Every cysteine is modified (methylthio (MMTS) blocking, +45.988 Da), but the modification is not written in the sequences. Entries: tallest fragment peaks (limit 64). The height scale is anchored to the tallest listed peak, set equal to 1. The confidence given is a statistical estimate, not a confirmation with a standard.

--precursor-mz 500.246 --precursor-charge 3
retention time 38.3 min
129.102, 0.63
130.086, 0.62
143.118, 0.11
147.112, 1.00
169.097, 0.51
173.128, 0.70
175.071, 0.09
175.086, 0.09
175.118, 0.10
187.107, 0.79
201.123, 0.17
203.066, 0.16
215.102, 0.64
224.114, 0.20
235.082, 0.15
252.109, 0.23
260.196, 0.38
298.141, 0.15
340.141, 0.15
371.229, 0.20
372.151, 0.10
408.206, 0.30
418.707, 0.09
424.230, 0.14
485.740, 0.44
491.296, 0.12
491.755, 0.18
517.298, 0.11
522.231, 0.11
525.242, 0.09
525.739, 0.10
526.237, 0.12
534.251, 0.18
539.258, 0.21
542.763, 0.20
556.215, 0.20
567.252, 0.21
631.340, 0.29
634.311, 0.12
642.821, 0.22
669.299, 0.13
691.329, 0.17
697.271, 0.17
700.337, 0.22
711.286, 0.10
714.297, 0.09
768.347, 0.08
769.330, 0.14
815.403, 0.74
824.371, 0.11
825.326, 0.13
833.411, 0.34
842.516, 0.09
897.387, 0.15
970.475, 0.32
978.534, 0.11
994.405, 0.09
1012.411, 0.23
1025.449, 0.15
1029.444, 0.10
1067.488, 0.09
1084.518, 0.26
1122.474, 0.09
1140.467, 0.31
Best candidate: VDSINHW[Oxidation]NEQIK (prob. 90%)
Theoretical neutral mass: 1497.7212 Da; Share of listed intensity explained: 67%; Bonds covered: 9 of 11; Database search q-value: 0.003; Protein's organism: Marchantia polymorpha; Stretches of unproven order: S3-I4, E9-Q10
Peak assignments: 129.102 = y1-H2O | 130.086 = y1-NH3 | 147.112 = y1 | 173.128 = int(SI-CO) | 175.071 = int(DS-CO) | 187.107 = a2 | 201.123 = int(SI) | 203.066 = int(DS) | 215.102 = b2 | 224.114 = int(NH-CO) | 252.109 = int(NH) | 260.196 = y2 | 340.141 = int(HW[Oxidation]) | 371.229 = y3-NH3 | 372.151 = int(NEQ) | 408.206 = y6-H2O 2+ | 485.740 = y7 2+ | 517.298 = y4 | 534.251 = y8-NH3 2+ | 542.763 = y8 2+ | 631.340 = y5 | 634.311 = y10-NH3 2+ | 642.821 = y10 2+ | 691.329 = y11-H2O 2+ | 700.337 = y11 2+ | 815.403 = y6-H2O | 833.411 = y6 | 970.475 = y7 | 1067.488 = y8-NH3 | 1084.518 = y8

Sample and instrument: Sample species: Marchantia polymorpha. The sample was digested using trypsin. Spectra from Orbitrap Exploris 480, fragmentation method HCD.